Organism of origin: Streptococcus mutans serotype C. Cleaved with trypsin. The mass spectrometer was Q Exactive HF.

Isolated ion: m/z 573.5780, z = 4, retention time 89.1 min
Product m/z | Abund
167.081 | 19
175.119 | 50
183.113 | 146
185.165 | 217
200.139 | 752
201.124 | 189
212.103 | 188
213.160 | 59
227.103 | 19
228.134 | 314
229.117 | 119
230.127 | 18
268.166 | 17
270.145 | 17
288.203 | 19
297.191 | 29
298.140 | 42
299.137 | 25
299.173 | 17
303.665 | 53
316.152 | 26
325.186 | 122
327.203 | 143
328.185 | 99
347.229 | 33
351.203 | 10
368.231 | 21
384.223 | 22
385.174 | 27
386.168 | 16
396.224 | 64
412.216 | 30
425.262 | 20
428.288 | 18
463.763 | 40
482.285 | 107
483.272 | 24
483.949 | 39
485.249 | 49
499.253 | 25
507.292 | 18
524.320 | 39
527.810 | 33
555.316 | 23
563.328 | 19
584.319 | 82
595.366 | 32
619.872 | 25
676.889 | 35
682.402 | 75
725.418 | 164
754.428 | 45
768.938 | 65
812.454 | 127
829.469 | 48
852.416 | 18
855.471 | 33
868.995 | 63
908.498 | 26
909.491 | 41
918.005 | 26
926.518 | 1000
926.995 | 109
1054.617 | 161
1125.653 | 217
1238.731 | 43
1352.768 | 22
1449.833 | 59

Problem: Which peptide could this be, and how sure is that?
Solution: NIVIDLSSPNIAKPFSIGHLR, very high

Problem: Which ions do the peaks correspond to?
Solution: {"175.119": "y(1)", "288.203": "y(2)", "425.262": "y(3)", "482.285": "y(4)", "595.366": "y(5)", "682.402": "y(6)", "829.469": "y(7)", "926.518": "y(8)", "463.763": "y(8) 2+", "1054.617": "y(9)", "527.810": "y(9) 2+", "1125.653": "y(10)", "563.328": "y(10) 2+", "1238.731": "y(11)", "619.872": "y(11) 2+", "1352.768": "y(12)", "676.889": "y(12) 2+", "1449.833": "y(13)", "725.418": "y(13) 2+", "483.949": "y(13) 3+", "768.938": "y(14) 2+", "812.454": "y(15) 2+", "868.995": "y(16) 2+", "228.134": "b(2)", "327.203": "b(3)", "555.316": "b(5)", "908.498": "y(8)-H2O", "909.491": "y(8)-NH3", "918.005": "y(17)-NH3 2+", "200.139": "a(2)", "183.113": "LS-H2O internal", "185.165": "IV-CO internal", "201.124": "LS internal", "212.103": "PN internal", "213.160": "IV internal", "229.117": "ID internal", "297.191": "AKP internal", "298.140": "DLS-H2O internal", "299.137": "SPN internal", "299.173": "NIA internal", "316.152": "DLS internal", "325.186": "PNI internal", "328.185": "VID internal", "386.168": "SSPN internal", "396.224": "PNIA internal", "412.216": "SPNI internal", "524.320": "PNIAK internal"}

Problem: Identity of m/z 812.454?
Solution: The m/z 812.454 peak is y(15) 2+, meaning the last 15 residues (SSPNIAKPFSIGHLR), charge 2+.

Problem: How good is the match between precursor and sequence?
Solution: Error in ppm: +1.4 (calculated m/z 573.5772).

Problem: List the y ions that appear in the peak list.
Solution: y1, y2, y3, y4, y5, y6, y7, y8, y9, y10, y11, y12, y13, y14, y15 and y16.